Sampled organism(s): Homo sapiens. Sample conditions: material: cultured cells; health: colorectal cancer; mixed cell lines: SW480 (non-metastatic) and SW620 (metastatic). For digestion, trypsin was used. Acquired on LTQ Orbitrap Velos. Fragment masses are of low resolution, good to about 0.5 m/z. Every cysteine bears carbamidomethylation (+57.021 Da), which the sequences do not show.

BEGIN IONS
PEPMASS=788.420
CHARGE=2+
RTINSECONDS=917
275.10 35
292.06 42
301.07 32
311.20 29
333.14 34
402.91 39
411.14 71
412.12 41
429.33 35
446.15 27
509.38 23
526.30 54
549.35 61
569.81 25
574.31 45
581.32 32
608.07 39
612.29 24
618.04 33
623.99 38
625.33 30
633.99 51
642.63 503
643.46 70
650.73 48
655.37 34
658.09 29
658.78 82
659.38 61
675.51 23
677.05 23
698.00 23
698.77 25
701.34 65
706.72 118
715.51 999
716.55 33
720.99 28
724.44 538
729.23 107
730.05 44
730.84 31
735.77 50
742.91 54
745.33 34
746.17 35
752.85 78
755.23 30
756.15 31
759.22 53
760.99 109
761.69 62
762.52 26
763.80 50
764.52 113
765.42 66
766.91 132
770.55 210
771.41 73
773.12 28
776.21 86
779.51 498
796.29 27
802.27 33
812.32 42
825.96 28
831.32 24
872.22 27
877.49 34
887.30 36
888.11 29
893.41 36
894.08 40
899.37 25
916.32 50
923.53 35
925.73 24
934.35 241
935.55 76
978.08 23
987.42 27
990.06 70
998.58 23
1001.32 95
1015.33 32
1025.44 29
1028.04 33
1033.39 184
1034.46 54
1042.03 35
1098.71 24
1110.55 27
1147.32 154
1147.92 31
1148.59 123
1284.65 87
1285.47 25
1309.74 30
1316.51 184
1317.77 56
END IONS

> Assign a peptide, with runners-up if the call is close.
1. KYHNVGLSKCEIK, firm, 99%

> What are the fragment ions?
275.10 is b2-NH3 | 292.06 is b2 | 411.14 is b3-H2O | 625.33 is b5-NH3 | 642.63 is y11(2+) | 658.78 is b11(2+) | 715.51 is b12(2+) or y12-H2O(2+) | 724.44 is y12(2+) | 764.52 is y6 | 765.42 is y6+i | 779.51 is prec-H2O(2+) | 812.32 is b7 | 877.49 is y7 | 899.37 is b8 | 934.35 is y8 | 1033.39 is y9 | 1034.46 is y9+i | 1147.32 is y10 | 1284.65 is y11 | 1285.47 is y11+i | 1316.51 is b11

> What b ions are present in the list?
b2, b7, b8 and b11.